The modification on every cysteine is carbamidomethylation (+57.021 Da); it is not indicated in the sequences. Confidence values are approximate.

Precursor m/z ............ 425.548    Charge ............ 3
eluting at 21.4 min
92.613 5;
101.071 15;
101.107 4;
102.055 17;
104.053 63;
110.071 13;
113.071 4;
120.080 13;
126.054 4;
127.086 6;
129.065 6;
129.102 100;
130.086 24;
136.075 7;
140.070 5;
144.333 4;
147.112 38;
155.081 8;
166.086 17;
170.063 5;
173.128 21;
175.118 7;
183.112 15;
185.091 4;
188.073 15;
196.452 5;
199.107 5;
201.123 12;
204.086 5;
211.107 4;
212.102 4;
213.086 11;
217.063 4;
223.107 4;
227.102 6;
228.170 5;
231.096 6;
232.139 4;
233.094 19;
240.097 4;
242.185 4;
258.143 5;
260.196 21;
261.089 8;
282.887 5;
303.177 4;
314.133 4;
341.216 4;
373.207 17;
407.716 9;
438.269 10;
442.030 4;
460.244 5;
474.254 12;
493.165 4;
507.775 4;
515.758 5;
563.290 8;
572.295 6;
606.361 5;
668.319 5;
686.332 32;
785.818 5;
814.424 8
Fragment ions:
y1-H2O 129.102
immonium M 104.053
y1 147.112
y6 686.332
y1-NH3 130.086
a2 233.094
immonium E 102.055
y3 373.207
y4 474.254
y7++ 407.716
y10-H2O++ 563.290
b2 261.089
y7 814.424
y10++ 572.295
y2-H2O 258.143
y6-H2O 668.319
y9++ 507.775
immonium K 101.107
PDT internal 314.133
Shortlist:
  METVKPDTPEK, 0.99
Modifications: none
Chemical formula: C54H91N13O20S
Calculated mass: 1273.6224 Da
Intensity explained: 54%
Bond coverage: 7 of 10

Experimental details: The sample under study is from Sparus aurata. The sample was digested using trypsin. Acquisition was done on Q Exactive.